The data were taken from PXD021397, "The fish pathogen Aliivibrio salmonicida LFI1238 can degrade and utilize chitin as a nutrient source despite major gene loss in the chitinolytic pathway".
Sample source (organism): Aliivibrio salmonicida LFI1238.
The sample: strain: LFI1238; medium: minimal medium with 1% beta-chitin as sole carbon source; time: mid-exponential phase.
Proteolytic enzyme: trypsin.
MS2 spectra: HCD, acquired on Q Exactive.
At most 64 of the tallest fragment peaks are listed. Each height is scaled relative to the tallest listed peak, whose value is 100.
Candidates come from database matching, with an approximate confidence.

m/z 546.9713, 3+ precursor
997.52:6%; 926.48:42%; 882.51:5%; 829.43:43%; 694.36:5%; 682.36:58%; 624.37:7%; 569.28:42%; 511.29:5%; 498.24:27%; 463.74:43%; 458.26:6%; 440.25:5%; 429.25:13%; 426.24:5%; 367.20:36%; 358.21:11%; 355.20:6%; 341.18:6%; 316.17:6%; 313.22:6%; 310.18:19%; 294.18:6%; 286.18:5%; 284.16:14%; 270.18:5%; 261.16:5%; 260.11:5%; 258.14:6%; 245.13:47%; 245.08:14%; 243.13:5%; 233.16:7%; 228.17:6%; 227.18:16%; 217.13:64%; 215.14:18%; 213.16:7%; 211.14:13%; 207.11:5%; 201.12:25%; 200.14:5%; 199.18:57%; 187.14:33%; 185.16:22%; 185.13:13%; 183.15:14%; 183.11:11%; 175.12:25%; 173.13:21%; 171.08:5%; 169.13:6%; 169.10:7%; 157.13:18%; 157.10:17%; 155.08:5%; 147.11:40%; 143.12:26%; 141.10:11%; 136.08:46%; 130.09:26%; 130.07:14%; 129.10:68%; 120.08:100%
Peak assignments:
147.11: y1
310.18: y2
367.20: y3
498.24: y4
569.28: y5
682.36: y6
829.43: y7
926.48: y8
463.74: y8 2+
997.52: y9
157.10: b2
270.18: b3
458.26: b5
130.09: y1-NH3
440.25: b5-H2O
624.37: b7-H2O
129.10: a2
141.10: internal AP-CO
157.13: internal LA-CO
169.10: internal AP
173.13: internal LS-CO
183.11: internal LS-H2O
185.13: internal LA
187.14: internal TL-CO
201.12: internal LS
215.14: internal TL
217.13: internal PF-CO
233.16: internal FL-CO
245.13: internal PF
258.14: internal GLS
260.11: internal AMG
261.16: internal FL
286.18: internal TLA
316.17: internal APF
358.21: internal PFL
429.25: internal APFL
120.08: immonium F
136.08: immonium Y
Match: VGLSTLAAPFLAMGYK [0.99]
Mods: none
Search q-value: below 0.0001
Source protein: 2-oxoadipate dioxygenase/decarboxylase (VSAL_I2736, B6EML6)
Species: Aliivibrio salmonicida
Precursor neutral mass: 1637.892 Da
Order taken from the database: V1-G2, S4-T5, L6-A7